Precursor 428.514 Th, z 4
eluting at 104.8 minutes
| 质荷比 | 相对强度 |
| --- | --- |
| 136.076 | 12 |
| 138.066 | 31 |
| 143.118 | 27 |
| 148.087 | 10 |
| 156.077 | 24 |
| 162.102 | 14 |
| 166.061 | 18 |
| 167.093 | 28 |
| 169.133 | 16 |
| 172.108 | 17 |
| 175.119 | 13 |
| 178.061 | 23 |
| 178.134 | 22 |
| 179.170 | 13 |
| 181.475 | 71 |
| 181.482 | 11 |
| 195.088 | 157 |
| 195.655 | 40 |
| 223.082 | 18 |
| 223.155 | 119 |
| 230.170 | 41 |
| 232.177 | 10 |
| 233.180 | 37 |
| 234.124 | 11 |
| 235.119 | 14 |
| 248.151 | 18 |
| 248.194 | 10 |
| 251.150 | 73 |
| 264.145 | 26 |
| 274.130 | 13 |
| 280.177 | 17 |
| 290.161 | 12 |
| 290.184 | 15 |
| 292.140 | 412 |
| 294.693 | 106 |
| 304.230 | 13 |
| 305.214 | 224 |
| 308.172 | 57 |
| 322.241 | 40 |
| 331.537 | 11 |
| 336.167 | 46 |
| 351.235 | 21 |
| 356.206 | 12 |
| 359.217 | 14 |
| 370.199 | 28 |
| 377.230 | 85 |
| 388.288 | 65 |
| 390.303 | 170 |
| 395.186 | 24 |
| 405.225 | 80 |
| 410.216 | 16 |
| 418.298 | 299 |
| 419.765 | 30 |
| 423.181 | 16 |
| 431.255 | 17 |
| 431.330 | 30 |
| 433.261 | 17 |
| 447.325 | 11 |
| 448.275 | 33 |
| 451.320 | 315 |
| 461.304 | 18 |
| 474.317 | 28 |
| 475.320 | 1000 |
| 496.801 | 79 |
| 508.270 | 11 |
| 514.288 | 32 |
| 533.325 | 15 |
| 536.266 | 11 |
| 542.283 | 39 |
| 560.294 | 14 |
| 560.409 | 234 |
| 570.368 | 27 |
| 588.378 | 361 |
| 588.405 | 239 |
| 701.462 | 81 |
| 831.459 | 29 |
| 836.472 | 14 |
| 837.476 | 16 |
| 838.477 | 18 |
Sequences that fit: {"[+304.2071]-IGIMPGHIHK[+304.2071]": "firm"}
PTMs: a TMTpro tag on the N-terminus and a TMTpro tag on K10 | Bond coverage: 9 of 9 | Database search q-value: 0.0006 | Measured neutral mass: 1710.027 Da | Order not fixed by the main ion series: none
Labelled peaks:
* 167.093 = int(GH-CO)
* 195.088 = int(GH)
* 223.155 = int(HI-CO)
* 251.150 = int(HI)
* 280.177 = y4^3
* 292.140 = int(PGH)
* 294.693 = y2^2
* 305.214 = cleaved tag
* 308.172 = int(GHI)
* 331.537 = y6^3
* 351.235 = y3^2
* 390.303 = a1
* 405.225 = int(PGHI)
* 418.298 = b1
* 419.765 = y4^2
* 423.181 = int(MPGH)
* 447.325 = a2
* 448.275 = y5^2
* 451.320 = y1
* 475.320 = b2
* 496.801 = y6^2
* 542.283 = int(PGHIH)
* 560.409 = a3
* 570.368 = y2-H2O
* 588.378 = y2
* 588.405 = b3
* 701.462 = y3

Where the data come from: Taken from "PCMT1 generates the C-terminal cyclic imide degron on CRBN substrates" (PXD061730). The study covers Homo sapiens and Mus musculus. Sample conditions: run type: fraction series; material: hippocampus; tmt channels: wild type and Crbn knockout mice (4 each); fraction: 14. Cleavage enzyme: trypsin. The instrument was Orbitrap Eclipse, and the fragmentation method was HCD.